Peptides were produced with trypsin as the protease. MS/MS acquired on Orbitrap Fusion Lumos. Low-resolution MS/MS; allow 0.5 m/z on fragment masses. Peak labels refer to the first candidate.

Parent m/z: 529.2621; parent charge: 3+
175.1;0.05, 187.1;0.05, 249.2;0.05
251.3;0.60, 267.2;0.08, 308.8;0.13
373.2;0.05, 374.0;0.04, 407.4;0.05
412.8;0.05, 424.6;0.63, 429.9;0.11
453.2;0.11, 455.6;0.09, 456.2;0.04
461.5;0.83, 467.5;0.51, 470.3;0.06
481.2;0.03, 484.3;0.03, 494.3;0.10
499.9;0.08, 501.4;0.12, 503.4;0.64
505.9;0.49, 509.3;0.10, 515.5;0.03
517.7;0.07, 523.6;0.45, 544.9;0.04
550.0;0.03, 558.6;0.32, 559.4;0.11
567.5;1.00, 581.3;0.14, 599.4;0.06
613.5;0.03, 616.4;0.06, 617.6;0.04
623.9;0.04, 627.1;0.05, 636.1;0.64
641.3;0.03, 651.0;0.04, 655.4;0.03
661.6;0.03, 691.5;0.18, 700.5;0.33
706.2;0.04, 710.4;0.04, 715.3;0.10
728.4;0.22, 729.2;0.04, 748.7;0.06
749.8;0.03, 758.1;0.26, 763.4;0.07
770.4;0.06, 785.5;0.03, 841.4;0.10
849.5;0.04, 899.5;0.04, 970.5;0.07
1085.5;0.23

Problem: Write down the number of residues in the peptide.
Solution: It has 13 residues.

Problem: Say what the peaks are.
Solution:
- y_1, 175.1
- b_2, 187.1
- y_4^2, 251.3
- y_5^2, 308.8
- y_10^3, 424.6
- y_7^2, 429.9
- b_4, 453.2
- y_11^3, 467.5
- y_8-H2O^2, 494.3
- y_12-H2O^3 or y_12-NH3^3, 499.9
- y_4, 501.4
- y_8^2, 503.4
- y_12^3, 505.9
- parent-H2O^3, 523.6
- y_9^2, 567.5
- b_5, 581.3
- y_5-NH3, 599.4
- y_5, 616.4
- y_10^2, 636.1
- y_11-H2O^2, 691.5
- y_11^2, 700.5
- b_6 or y_6-NH3, 728.4
- y_12^2, 758.1
- b_7, 841.4
- b_8, 970.5
- b_9, 1085.5

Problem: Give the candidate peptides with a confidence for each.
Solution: ADEHQFIEDGLRR
Assignment confidence: very high

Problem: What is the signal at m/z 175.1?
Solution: m/z 175.1 represents y_1, namely the last residue (R), charge 1+.

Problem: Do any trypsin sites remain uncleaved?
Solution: Yes, 1: after R12.

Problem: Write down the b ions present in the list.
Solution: b2, b4, b5, b7, b8 and b9.